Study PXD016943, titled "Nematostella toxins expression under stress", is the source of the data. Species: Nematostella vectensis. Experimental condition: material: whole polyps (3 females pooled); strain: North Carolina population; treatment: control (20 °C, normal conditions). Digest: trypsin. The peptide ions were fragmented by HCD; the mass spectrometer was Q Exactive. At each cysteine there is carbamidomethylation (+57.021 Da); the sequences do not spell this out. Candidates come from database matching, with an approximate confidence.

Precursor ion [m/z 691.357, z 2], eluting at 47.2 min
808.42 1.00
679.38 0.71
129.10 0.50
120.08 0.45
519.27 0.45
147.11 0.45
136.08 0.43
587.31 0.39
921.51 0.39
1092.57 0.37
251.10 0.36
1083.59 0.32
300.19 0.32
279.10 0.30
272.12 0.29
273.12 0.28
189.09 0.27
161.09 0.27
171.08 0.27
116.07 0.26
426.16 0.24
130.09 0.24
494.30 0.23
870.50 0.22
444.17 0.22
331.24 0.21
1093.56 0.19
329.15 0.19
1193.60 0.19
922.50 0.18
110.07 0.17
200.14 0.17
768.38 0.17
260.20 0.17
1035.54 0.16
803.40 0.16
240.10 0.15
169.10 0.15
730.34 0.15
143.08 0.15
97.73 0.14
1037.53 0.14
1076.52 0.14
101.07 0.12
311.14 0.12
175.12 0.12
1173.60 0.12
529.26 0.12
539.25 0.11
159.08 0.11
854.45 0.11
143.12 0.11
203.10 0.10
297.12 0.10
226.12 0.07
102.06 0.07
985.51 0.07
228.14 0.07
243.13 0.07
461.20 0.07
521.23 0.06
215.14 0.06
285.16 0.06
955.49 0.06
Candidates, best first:
1. STTGNIEGQYAIK - 99%
Modifications: none
Molecular formula: C59H96N16O22
Calculated mass: 1380.6885 Da
Matched intensity: 52%
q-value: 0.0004
Neutral mass: 1380.699 Da
Peptide ends: one end was not made by the enzyme
Order not shown by the fragments: S1-T2, G4-N5, G8-Q9
What each peak is: 808.42 y7, 679.38 y6, 129.10 y1-H2O, 147.11 y1, 136.08 immonium Y, 921.51 y8, 1092.57 y10, 272.12 b3-H2O, 273.12 internal TGN, 189.09 b2, 161.09 a2, 171.08 b2-H2O, 130.09 y1-NH3, 494.30 y4, 444.17 b5-NH3, 331.24 y3, 329.15 b4-H2O, 200.14 internal NI-CO, 260.20 y2, 101.07 immonium Q, 159.08 internal TG, 203.10 internal TT, 102.06 immonium E, 228.14 internal NI, 243.13 internal IE, 461.20 b5, 215.14 internal IE-CO, 285.16 internal GNI